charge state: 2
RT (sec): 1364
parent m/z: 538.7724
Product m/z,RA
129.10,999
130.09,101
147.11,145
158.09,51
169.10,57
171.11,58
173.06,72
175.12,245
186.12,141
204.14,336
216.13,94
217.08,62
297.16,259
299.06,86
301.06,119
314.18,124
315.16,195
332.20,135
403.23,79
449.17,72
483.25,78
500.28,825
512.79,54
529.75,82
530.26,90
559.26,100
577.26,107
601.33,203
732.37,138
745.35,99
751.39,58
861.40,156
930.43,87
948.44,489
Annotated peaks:
129.10,y1-H2O
130.09,y1-NH3
147.11,y1
169.10,internal-PA
186.12,y2-H2O
204.14,y2
216.13,b2
217.08,internal-SE
297.16,internal-PAQ
315.16,y3-NH3
332.20,y3
403.23,y4
449.17,internal-SEMT
483.25,y5-NH3
500.28,y5
530.26,p-NH3²⁺
559.26,b5-H2O
577.26,b5
601.33,y6
732.37,y7
745.35,b7
861.40,y8
930.43,b9
948.44,y9
Assignment: KSEMTPAQGK (secure, 99%)
PTMs: none
Molecular formula: C44H77N13O16S
Monoisotopic mass: 1075.5332 Da
Mass error: -2.7 ppm
Bonds covered: 9 of 9
Protein: Ribosome-binding protein 1 (Rrbp1, F1M853)
Protein positions: 651-660
Residues whose order the peaks leave open: none

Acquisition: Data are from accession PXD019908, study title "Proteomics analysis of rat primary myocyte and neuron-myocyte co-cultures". Origin (species): Rattus norvegicus. Conditions of this sample: material: neonatal cardiomyocyte and sympathetic neuron co-culture cells; treatment: co-culture with sympathetic stellate neurons. Cleavage enzyme: trypsin. Tandem mass spectra were obtained on Q Exactive.